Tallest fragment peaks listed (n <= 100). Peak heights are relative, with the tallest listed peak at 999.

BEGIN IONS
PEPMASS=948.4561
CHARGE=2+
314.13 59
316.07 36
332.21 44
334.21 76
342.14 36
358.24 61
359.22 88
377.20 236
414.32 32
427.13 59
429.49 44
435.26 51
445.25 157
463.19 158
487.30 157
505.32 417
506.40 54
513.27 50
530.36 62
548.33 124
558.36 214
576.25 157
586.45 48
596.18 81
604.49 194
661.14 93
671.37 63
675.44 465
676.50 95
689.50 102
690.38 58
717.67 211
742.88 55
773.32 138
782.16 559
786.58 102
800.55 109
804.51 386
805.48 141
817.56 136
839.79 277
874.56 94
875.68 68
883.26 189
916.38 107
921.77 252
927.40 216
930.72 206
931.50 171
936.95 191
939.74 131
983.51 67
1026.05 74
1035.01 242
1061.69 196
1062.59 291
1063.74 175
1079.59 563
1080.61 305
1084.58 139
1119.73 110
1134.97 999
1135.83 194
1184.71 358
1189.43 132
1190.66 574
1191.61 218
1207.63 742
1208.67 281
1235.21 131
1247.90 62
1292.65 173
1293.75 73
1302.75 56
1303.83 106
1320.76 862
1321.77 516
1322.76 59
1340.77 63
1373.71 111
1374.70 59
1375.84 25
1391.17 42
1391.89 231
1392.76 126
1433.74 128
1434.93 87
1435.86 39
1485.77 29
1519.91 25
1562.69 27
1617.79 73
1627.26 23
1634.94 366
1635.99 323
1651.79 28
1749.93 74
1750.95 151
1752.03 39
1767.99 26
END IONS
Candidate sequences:
  MSDEILQQFEAVKDDK | 0.99
Chemical formula: C81H130N20O30S
Mass error: -0.3 ppm
Explained intensity: 65%
Bond coverage: 13 of 15
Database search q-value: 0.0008
Taxon: Staphylococcus aureus
Neutral mass: 1894.898 Da
Interpreted peaks:
1320.76,y11
1207.63,y10
1190.66,y10-NH3
1079.59,y9
782.16,y13++
1321.77,y11 isotope
675.44,y6
505.32,y4
804.51,y7
1634.94,b14
1635.99,b14 isotope
1080.61,y9 isotope
1062.59,y9-NH3
1208.67,y10 isotope
377.20,y3
1191.61,y10-NH3 isotope
927.40,b8-H2O
558.36,b5-H2O
717.67,y12++
604.49,y5 or y10++
883.26,y15++
1063.74,y9-NH3 isotope
1292.65,b11
463.19,b4
487.30,y4-H2O
576.25,b5
445.25,b4-H2O
805.48,y7 isotope
817.56,b7
939.74,p-H2O++
1433.74,y12
548.33,a5
1373.71,b12-H2O
800.55,b7-NH3
689.50,b6
676.50,y6 isotope
661.14,y11++
359.22,y3-H2O
1434.93,y12 isotope
334.21,b3
1749.93,b15
1617.79,b14-NH3
1293.75,b11 isotope
671.37,b6-H2O
690.38,b6 isotope
1302.75,y11-H2O
506.40,y4 isotope
435.26,a4
586.45,y5-H2O
316.07,b3-H2O
1519.91,b13

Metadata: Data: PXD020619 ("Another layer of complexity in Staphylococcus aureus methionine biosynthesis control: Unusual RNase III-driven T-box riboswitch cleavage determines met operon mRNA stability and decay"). Material from Staphylococcus aureus subsp. aureus str. Newman was analysed. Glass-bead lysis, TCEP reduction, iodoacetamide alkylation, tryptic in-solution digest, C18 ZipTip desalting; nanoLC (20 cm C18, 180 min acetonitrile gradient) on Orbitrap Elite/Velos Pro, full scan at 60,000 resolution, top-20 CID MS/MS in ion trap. Sample conditions: strain: Newman; material: cells; medium: chemically defined medium without methionine; treatment: methionine addition after methionine deprivation; dose: 10 mM methionine. Proteolytic enzyme: trypsin. MS2 resolution: low (0.5 m/z tolerance).